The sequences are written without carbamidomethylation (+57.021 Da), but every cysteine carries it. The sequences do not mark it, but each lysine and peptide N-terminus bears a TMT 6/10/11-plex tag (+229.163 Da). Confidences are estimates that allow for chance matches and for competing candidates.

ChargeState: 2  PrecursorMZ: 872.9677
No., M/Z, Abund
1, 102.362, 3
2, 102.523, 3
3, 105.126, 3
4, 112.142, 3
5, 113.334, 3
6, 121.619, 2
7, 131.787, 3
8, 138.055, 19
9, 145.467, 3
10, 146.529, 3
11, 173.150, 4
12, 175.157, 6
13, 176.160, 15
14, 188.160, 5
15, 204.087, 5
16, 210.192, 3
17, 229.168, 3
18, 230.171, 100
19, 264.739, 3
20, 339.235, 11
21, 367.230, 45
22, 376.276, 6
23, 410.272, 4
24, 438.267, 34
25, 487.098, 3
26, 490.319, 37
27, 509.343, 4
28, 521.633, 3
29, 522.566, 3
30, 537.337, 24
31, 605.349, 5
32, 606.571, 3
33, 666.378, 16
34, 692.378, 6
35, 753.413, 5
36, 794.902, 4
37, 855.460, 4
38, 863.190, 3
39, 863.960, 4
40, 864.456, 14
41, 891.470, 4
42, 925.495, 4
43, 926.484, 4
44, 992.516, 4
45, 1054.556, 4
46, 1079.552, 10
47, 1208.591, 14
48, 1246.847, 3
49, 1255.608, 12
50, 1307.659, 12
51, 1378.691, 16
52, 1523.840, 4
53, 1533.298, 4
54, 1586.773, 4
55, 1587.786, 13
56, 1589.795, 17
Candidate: HAVESTAQSDNK [almost certain, 99%]
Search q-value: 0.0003
Protein: H(+)-transporting two-sector ATPase (ATP6V1A, I3JC86)
Location: 554-565
Measured neutral mass: 1743.921 Da
Order taken from the database: none
Peak assignments: 230.171 [whole tag], 339.235 [a1], 367.230 [b1], 376.276 [y1], 410.272 [a2], 438.267 [b2], 490.319 [y2], 509.343 [a3], 537.337 [b3], 605.349 [y3], 666.378 [b4], 692.378 [y4], 753.413 [b5], 863.960 [precursor-H2O^2], 864.456 [precursor-NH3^2], 891.470 [y6], 925.495 [b7], 992.516 [y7], 1079.552 [y8], 1208.591 [y9], 1255.608 [b10], 1307.659 [y10], 1378.691 [y11]

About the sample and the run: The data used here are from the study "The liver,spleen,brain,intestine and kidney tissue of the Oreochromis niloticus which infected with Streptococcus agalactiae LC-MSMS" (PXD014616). Sample organism: Oreochromis niloticus niloticus. The sample: fraction: 5. Digestion: trypsin. Measured on Q Exactive (HCD).